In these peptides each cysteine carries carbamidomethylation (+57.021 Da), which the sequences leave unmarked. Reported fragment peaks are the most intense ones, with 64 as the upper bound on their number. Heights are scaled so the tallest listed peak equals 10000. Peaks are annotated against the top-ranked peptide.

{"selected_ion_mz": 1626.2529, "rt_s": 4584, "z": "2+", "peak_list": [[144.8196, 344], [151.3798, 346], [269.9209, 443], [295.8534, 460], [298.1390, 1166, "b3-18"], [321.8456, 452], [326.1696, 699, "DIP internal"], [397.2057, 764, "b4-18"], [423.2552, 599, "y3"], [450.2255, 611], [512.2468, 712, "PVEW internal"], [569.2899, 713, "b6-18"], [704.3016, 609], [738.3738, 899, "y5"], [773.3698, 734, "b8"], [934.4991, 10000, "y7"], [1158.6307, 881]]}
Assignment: DVTVTAGETATFDCELSYEDIPVEWYLK
Confidence in the match: 60%

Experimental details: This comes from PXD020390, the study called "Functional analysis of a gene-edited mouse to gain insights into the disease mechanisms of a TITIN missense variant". Material from Mus musculus was analysed. Recorded for this sample: material: heart. The sample was digested using trypsin. Tandem mass spectra were obtained on Q Exactive.